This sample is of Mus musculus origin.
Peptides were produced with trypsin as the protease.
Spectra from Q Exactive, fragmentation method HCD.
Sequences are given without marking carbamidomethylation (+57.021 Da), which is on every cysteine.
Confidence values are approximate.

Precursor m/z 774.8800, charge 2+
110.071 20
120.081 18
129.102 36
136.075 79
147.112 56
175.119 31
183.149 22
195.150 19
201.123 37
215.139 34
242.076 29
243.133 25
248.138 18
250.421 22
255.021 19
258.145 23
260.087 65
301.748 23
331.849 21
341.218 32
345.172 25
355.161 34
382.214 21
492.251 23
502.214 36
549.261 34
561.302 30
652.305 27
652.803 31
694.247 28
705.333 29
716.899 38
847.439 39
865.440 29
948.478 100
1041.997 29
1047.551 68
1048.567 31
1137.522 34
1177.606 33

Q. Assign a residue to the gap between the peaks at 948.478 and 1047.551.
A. Between the peaks lies a gap of 99.073, matching valine (V), for which the residue mass is 99.068.

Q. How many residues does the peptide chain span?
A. 15 residues long.

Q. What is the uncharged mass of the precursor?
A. Take the m/z, subtract 1.00728, multiply what remains by 2, and you get 1547.745 Da.

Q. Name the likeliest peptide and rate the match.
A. DGSLEVTGQLGDVMK - 0.99

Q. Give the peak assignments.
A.
- 129.10: y1-H2O+
- 147.11: y1+
- 242.08: b3-H2O+
- 258.15: int GSL
- 260.09: b3+
- 355.16: b4-H2O+
- 492.25: y4+
- 502.21: b5+
- 549.26: y5+
- 847.44: y8+
- 948.48: y9+
- 1047.55: y10+

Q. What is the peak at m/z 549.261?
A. For m/z 549.261, the assignment is y5+: the last 5 residues (GDVMK), charge 1+.

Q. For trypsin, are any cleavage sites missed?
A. No missed sites.